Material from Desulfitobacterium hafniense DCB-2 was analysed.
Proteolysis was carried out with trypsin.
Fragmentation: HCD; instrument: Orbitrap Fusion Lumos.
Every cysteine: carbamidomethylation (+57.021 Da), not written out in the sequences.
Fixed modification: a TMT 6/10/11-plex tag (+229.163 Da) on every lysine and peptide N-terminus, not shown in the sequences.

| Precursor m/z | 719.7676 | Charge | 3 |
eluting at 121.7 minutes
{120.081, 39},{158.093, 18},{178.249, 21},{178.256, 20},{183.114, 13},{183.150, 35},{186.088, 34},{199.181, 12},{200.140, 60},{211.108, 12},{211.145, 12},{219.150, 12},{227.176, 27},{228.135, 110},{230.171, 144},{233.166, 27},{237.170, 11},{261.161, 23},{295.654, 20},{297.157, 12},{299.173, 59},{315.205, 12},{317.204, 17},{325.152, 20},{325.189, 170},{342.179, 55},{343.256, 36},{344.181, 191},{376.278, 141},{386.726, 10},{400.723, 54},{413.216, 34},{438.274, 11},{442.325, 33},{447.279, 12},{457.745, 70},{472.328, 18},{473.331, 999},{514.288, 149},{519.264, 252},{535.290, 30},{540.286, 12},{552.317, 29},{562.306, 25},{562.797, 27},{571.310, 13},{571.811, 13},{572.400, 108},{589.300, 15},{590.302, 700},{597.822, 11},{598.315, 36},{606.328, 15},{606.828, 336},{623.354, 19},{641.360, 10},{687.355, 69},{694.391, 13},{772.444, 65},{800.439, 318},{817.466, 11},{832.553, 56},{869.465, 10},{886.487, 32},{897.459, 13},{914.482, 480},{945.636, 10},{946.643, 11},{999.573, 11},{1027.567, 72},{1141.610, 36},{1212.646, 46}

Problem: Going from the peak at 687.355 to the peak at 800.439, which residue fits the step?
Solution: A gap of 113.084 fits leucine or isoleucine (L/I), residue mass 113.084.

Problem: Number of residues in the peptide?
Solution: Its length is 16 residues.

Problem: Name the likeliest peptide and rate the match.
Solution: SSDAPINLNALLFVPK
Confidence: 0.99
Lower-ranked matches: none

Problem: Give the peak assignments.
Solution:
376.278,y(1)
473.331,y(2)
237.170,y(2)^2
572.400,y(3)
832.553,y(5)
945.636,y(6)
317.204,b(1)
519.264,b(3)
590.302,b(4)
687.355,b(5)
800.439,b(6)
914.482,b(7)
1027.567,b(8)
1141.610,b(9)
1212.646,b(10)
897.459,b(7)-17
562.306,a(4)
772.444,a(6)
886.487,a(7)
999.573,a(8)
158.093,internal NA-28
183.150,internal PI-28
186.088,internal NA
199.181,internal LL-28
200.140,internal IN-28
211.145,internal PI
227.176,internal LL
228.135,internal IN
233.166,internal LF-28
261.161,internal LF
299.173,internal LNA
325.189,internal PIN
342.179,internal NLN
413.216,internal NLNA
438.274,internal PINL
552.317,internal PINLN
623.354,internal PINLNA
120.081,immonium F
230.171,intact tag
946.643,y(6) isotope

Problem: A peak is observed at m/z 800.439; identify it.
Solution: m/z 800.439, ion b(6), the first 6 residues (SSDAPI), charge 1+.

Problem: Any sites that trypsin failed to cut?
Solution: None.

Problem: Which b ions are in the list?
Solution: b1, b3, b4, b5, b6, b7, b8, b9 and b10.

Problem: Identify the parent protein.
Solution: Chaperone protein HtpG (htpG, Q24VT7), residues 255 to 270.